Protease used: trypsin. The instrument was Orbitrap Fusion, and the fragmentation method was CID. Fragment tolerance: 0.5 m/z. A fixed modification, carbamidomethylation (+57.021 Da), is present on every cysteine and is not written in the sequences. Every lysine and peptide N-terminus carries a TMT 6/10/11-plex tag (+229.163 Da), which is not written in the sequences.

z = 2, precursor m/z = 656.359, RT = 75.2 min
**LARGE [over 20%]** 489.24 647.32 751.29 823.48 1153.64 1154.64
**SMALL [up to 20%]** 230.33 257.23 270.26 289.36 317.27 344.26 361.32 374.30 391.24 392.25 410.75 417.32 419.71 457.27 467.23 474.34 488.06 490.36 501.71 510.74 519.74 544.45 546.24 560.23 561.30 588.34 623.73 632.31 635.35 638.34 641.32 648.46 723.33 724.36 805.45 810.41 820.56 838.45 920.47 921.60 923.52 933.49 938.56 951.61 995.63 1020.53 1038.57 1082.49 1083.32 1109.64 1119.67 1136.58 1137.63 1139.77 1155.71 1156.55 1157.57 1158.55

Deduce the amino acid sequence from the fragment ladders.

The precursor sits at m/z 656.359 with charge 2+, so the neutral mass is 1310.703 Da.

y fragments, read from the C-terminus, starting with one water and one proton (19.018):
y? 361.32: +342.30 = a gap (could be R + W, in either order)
y? 474.34: +113.02 = L/I
y? 561.30: +86.96 = S
y? 724.36: +163.06 = Y
y? 823.48: +99.12 = V
y? 938.56: +115.08 = D
y? 995.63: +57.07 = G
Between the last y ion and the whole peptide (MH+): 316.08 = S with the terminal +229.16

The b ladder begins at 1.007 (a proton) and is read from the N-terminus:
b1 317.27: +316.26 = S with the terminal +229.16
b2 374.30: +57.03 = G
b3 489.24: +114.94 = D
b4 588.34: +99.10 = V
b5 751.29: +162.95 = Y
b6 838.45: +87.16 = S
b7 951.61: +113.16 = L/I
b8 1038.57: +86.96 = S
b9 1137.63: +99.06 = V
Between the last b ion and the whole peptide (MH+ - H2O): 156.07 = R

Peptide match SGDVYSLSVR; calc. mass 1310.703 Da. The masses do not tell L from I, so that choice is not read from the ladders.

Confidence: 0.99
Explained peaks: 257.23 y2-17; 289.36 a1; 317.27 b1; 344.26 y3-17; 361.32 y3; 374.30 b2; 457.27 y4-17; 474.34 y4; 489.24 b3; 490.36 b3 13C; 561.30 y5; 588.34 b4; 647.32 precursor-18^2; 724.36 y6; 751.29 b5; 805.45 y7-18; 820.56 b6-18; 823.48 y7; 838.45 b6; 920.47 y8-18; 923.52 a7; 933.49 b7-18; 938.56 y8; 951.61 b7; 995.63 y9; 1020.53 b8-18; 1038.57 b8; 1119.67 b9-18; 1137.63 b9